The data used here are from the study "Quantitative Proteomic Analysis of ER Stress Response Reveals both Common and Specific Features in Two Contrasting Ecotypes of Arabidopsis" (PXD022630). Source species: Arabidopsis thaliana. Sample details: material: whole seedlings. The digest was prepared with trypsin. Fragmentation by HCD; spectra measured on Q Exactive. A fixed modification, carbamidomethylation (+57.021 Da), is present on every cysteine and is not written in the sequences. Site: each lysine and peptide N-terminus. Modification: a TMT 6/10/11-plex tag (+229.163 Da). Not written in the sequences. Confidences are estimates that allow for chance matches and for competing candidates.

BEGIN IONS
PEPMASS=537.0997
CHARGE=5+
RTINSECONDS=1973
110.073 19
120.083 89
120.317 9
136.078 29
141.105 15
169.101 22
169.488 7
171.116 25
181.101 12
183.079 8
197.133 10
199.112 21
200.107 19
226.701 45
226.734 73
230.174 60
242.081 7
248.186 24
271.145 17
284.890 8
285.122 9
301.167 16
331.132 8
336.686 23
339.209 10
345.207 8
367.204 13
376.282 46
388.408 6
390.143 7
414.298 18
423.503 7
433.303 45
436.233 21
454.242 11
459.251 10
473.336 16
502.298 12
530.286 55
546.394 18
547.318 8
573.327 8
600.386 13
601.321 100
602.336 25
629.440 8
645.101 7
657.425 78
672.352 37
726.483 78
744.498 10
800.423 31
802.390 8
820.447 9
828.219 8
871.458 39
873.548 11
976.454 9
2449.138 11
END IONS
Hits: {"DGGAAAQAPTPAIGDSAQFPT[Dehydrated]LGK": "highly likely, 85%", "anything else": "less likely, 15%"}
PTMs: dehydration on T21
Chemical formula: C113[13C]8H191N29[15N]2O37
Mass error: +14.7 ppm
Intensity explained: 61%
Cleavages seen: 13 of 23
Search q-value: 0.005
Order not shown by the fragments: P9-Q18
Matched peaks: 120.083 [immonium F]; 141.105 [AP-CO internal]; 169.101 [AP internal]; 171.116 [IG internal]; 181.101 [PT[Dehydrated] internal]; 197.133 [T[Dehydrated]L internal]; 199.112 [PT internal]; 200.107 [AQ internal]; 230.174 [tag ion]; 271.145 [AAQ internal]; 331.132 [GDSA internal]; 339.209 [PAIG internal]; 345.207 [b1]; 367.204 [APTP internal]; 376.282 [y1]; 433.303 [y2]; 454.242 [PAIGD internal]; 459.251 [b3]; 502.298 [a4]; 530.286 [b4]; 546.394 [y3]; 573.327 [a5]; 601.321 [b5]; 629.440 [y4]; 672.352 [b6]; 726.483 [y5]; 800.423 [b7]; 871.458 [b8]; 873.548 [y6]